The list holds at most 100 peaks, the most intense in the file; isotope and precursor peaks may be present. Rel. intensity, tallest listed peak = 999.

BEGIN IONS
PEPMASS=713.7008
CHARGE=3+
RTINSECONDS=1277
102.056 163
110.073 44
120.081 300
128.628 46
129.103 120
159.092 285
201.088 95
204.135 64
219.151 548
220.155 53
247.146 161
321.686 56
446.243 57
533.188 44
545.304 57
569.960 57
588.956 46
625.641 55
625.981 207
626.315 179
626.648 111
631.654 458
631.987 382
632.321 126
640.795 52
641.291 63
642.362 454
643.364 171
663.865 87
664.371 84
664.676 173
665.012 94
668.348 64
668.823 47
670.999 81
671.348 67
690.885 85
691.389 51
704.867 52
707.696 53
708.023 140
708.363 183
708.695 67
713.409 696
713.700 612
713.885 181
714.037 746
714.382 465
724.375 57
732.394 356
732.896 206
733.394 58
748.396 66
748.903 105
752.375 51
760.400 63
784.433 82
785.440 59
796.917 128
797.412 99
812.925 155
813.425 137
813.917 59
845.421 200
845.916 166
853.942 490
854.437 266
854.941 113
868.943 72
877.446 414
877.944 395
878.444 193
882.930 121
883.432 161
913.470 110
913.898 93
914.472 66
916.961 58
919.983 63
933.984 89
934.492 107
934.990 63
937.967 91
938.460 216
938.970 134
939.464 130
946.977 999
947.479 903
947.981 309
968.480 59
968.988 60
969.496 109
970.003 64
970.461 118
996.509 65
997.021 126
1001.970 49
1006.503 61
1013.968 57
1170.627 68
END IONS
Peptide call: FVWNEHRPELAGDRIDGK
Confidence: confident, 99%
Mass error: +6.9 ppm; Neutral mass: 2138.081 Da
Peak assignments: immonium E 102.056, immonium H 110.073, immonium F 120.081, y1-H2O 129.103, immonium W 159.092, y2 204.135, a2 219.151, a2 M+1 220.155, b2 247.146, y16 3+ 631.654, y16 3+ M+1 631.987, y16 3+ M+2 632.321, y12 2+ 663.865, y12 2+ M+1 664.371, y17 3+ 664.676, y17 3+ M+1 665.012, precursor-H2O 3+ 707.696, precursor-NH3 3+ 708.023, precursor-NH3 3+ M+1 708.363, precursor-NH3 3+ M+2 708.695, precursor 3+ 713.700, precursor 3+ M+1 714.037, y13 2+ 732.394, y13 2+ M+1 732.896, y13 2+ M+2 733.394, y7 760.400, y14 2+ 796.917, y14 2+ M+1 797.412, b14-H2O 2+ 845.421, b14-H2O 2+ M+1 845.916, y15 2+ 853.942, y15 2+ M+1 854.437, y15 2+ M+2 854.941, y16-H2O 2+ 937.967, y16-NH3 2+ 938.460, y16 2+ 946.977, y16 2+ M+1 947.479, y16 2+ M+2 947.981, b16 2+ 968.480, b16 2+ M+1 968.988, b16 2+ M+2 969.496, b16 2+ M+3 970.003, y17 2+ 996.509, y11 1170.627

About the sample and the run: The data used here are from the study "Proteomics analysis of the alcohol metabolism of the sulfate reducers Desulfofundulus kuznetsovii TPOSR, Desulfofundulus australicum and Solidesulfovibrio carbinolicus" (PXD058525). Sample conditions: material: cells; genotype: wild type; treatment: electron donor: ethanol; dose: 20 mM; medium: sulfate basal medium with cobalt and vitamin B12; time: mid-exponential phase. Digestion: trypsin. The fragmentation method was HCD, and the measurements were made on Orbitrap Exploris 480.